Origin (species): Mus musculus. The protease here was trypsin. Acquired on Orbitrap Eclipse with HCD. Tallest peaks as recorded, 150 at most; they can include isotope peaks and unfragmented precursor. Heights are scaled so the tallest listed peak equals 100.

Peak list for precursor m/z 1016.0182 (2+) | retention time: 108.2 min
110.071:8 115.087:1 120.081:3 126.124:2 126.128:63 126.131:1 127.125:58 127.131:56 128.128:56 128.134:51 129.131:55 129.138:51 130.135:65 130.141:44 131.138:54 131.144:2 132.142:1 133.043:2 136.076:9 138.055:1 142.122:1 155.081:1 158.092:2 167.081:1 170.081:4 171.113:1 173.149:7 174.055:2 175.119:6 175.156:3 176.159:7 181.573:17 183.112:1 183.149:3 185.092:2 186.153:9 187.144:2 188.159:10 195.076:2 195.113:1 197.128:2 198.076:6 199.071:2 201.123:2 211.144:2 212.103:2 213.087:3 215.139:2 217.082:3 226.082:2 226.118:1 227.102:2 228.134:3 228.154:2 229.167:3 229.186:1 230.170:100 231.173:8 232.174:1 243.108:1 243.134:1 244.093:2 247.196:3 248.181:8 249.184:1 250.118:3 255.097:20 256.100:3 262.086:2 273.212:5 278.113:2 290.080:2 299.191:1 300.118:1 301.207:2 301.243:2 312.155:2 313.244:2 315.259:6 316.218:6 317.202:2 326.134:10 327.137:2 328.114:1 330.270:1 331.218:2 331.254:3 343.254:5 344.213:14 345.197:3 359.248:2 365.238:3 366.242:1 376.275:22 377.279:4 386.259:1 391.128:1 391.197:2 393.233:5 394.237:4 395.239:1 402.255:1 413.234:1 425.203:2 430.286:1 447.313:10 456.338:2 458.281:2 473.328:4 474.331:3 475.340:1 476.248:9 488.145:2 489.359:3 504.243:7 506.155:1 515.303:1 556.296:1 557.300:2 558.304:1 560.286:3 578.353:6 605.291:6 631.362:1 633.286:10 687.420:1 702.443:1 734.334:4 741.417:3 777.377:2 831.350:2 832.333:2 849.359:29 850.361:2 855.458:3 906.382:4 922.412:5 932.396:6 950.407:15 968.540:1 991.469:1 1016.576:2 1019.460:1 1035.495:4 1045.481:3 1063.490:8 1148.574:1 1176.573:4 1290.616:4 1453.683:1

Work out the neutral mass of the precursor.
Using (m/z − 1.00728) × 2, the mass is 2030.022 Da.

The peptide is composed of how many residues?
13 amino acid residues.

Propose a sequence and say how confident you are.
[TMT6plex]-NC[Carbamidomethyl]ETDTLINYMAK[TMT6plex]
Confidence: 99%

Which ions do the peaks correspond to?
376.275: y1
447.313: y2
578.353: y3
741.417: y4
855.458: y5
968.540: y6
344.213: b1
504.243: b2
633.286: b3
734.334: b4
849.359: b5
950.407: b6
1063.490: b7
1176.573: b8
1290.616: b9
1453.683: b10
359.248: y1-NH3
430.286: y2-NH3
831.350: b5-H2O
832.333: b5-NH3
932.396: b6-H2O
1045.481: b7-H2O
316.218: a1
476.248: a2
605.291: a3
922.412: a6
1035.495: a7
1148.574: a8
391.128: int(C[Carbamidomethyl]ET)
391.197: int(INY)
506.155: int(C[Carbamidomethyl]ETD)
133.043: imm C(cam)
136.076: imm Y
230.170: intact tag
126.124: tag reporter
126.128: tag reporter
126.131: tag reporter
127.125: tag reporter
127.131: tag reporter
128.128: tag reporter
128.134: tag reporter
129.131: tag reporter
129.138: tag reporter
130.135: tag reporter
130.141: tag reporter
131.138: tag reporter
131.144: tag reporter
132.142: tag reporter 13C
231.173: intact tag 13C
232.174: intact tag 13C2
377.279: y1 13C
850.361: b5 13C

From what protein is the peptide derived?
SEC24 homolog C, COPII coat complex component (Sec24c, G3X972), residues 843 to 855.